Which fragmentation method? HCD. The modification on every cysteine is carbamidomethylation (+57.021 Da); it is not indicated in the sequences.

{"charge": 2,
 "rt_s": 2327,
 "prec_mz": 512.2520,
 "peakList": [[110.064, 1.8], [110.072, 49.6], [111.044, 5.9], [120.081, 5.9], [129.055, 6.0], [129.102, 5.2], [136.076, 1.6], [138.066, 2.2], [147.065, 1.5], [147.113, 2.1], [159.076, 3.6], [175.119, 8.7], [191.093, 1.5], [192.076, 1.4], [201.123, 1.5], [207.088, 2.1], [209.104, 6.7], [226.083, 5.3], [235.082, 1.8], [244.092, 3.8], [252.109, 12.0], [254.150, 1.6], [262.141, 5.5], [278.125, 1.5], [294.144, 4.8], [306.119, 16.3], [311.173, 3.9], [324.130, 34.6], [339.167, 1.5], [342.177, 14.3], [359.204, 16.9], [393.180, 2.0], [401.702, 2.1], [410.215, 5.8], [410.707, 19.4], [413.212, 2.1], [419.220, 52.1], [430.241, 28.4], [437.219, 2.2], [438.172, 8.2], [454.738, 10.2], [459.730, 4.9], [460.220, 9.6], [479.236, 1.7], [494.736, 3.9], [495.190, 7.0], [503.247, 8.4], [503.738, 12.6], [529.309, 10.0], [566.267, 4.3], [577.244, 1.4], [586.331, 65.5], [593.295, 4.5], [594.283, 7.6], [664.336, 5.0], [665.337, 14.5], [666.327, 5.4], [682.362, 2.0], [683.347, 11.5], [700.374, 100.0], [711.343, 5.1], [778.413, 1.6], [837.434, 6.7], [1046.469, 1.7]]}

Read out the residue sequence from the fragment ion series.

The uncharged mass of the precursor at m/z 512.2520 (2+) is 1022.489 Da.

y series, C-terminal residue first, counted from water plus a proton (19.018):
y1 175.119: +156.101 = R
y3 359.204: +184.085 = a gap that could be P + S
y4 430.241: +71.037 = A
y5 529.309: +99.068 = V
y6 586.331: +57.022 = G
y7 700.374: +114.043 = N
y8 837.434: +137.060 = H
Going from the last y ion to the whole peptide (MH+): 186.06 = a gap that could be W, or A + D, or E + G

b ions read from the N-terminal end; the starting point is a proton (1.007):
b ion 324.130: +323.123 = a gap that could be H + W
b ion 438.172: +114.042 = N
b ion 495.190: +57.018 = G

Reading, N- to C-terminus: {186.06}HNGVA{184.085}R (unresolved stretches are given as masses).

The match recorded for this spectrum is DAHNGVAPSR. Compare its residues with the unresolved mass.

The gap of 186.06 is DA, calculated 186.064.
The gap of 184.085 is PS, calculated 184.085.
Its calculated mass is 1022.489 Da, and the precursor gives 1022.489.

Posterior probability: 99%
Annotated peaks:
175.119,y_1
359.204,y_3
430.241,y_4
529.309,y_5
586.331,y_6
700.374,y_7
837.434,y_8
419.220,y_8++
454.738,y_9++
324.130,b_3
438.172,b_4
495.190,b_5
342.177,y_3-NH3
413.212,y_4-NH3
682.362,y_7-H2O
683.347,y_7-NH3
410.215,y_8-H2O++
410.707,y_8-NH3++
306.119,b_3-H2O
159.076,a_2
503.247,p-H2O++
503.738,p-NH3++
209.104,int. AH
252.109,int. HN
110.072,immonium H